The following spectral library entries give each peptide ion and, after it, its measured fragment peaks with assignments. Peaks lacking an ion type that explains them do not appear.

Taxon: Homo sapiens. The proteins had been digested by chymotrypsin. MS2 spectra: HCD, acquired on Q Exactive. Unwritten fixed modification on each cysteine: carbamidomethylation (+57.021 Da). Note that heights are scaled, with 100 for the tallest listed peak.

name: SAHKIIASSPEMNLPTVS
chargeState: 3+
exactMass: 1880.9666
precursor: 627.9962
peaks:
peak 171.113 22 int PT-CO
peak 173.128 13 int TV-CO
peak 181.097 66 int PT-H2O
peak 199.108 34 int PT
peak 201.123 13 int TV
peak 205.118 27 y2
peak 227.102 16 int PE
peak 296.135 13 b3
peak 403.219 32 y4
peak 472.185 21 int PEMN
peak 537.314 20 b5
peak 561.301 42 b11++
peak 585.269 17 int PEMNL
peak 650.401 23 b6
peak 674.842 14 b13-H2O++
peak 683.843 100 b13++
peak 721.437 18 b7
peak 731.873 14 b14-NH3++
peak 740.384 63 b14++
peak 808.469 14 b8
peak 895.499 25 b9
Assignment confidence: high, 99%

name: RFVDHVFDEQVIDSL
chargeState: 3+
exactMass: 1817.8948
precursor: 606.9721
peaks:
peak 120.081 42 immonium F
peak 132.102 27 y1
peak 175.071 7 int DS-CO
peak 201.123 14 y2-H2O
peak 203.066 16 int DS
peak 213.159 9 int VI
peak 219.134 30 y2
peak 228.134 11 int QV
peak 229.117 10 int ID
peak 316.150 11 y3-H2O
peak 334.160 8 y3
peak 508.750 31 b8++
peak 573.272 36 b9++
peak 637.301 100 b10++
peak 655.329 11 b5
peak 686.833 24 b11++
peak 754.402 12 b6
peak 1016.497 8 b8
peak 1145.548 7 b9
Assignment confidence: high, 99%

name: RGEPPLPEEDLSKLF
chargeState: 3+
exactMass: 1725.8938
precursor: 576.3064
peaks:
peak 120.081 38 immonium F
peak 166.086 47 y1
peak 199.108 16 int EP-CO
peak 216.134 14 int SK
peak 220.617 9 b4++
peak 227.102 24 int EP
peak 269.142 16 b5++
peak 279.170 10 y2
peak 329.218 5 int LSK
peak 343.172 32 b3
peak 356.145 10 int PEE
peak 407.265 7 y3
peak 440.225 67 b4
peak 471.173 15 int PEED
peak 494.297 8 y4
peak 539.275 24 y9++
peak 584.255 6 int PEEDL
peak 622.367 54 a6
peak 650.361 100 b6
peak 671.285 7 int PEEDLS
peak 851.447 11 y7
peak 876.458 5 b8
peak 980.497 6 y8
peak 1077.549 16 y9
Assignment confidence: high, 99%

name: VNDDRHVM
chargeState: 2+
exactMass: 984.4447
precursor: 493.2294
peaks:
peak 150.058 23 y1
peak 197.091 11 b2-NH3
peak 214.119 17 b2
peak 249.126 21 y2
peak 369.170 53 b6++
peak 418.705 17 b7++
peak 443.695 39 y7++
peak 542.287 18 y4
peak 600.272 25 b5
peak 657.312 37 y5
peak 709.335 17 a6
peak 720.309 16 b6-NH3
peak 737.332 100 b6
peak 772.339 58 y6
peak 886.383 84 y7
Assignment confidence: high, 99%

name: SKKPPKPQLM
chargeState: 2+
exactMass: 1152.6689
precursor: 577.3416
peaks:
peak 150.058 2 y1
peak 198.124 8 b2-H2O
peak 199.108 3 b2-NH3
peak 216.134 36 b2
peak 226.118 5 int PQ
peak 226.154 4 int KP
peak 257.197 3 int KK
peak 263.143 2 y2
peak 323.208 11 int KPP
peak 326.218 3 b3-H2O
peak 339.204 3 int PQL
peak 344.229 9 b3
peak 405.730 5 y7++
peak 469.778 8 y8++
peak 488.254 10 y4
peak 502.817 6 b9++
peak 548.319 2 int PPKPQ
peak 616.351 2 y5
peak 661.404 6 int PPKPQL
peak 713.401 9 y6
peak 793.433 2 y7-NH3
peak 810.454 100 y7
peak 891.540 2 b8
peak 938.549 15 y8
Assignment confidence: high, 99%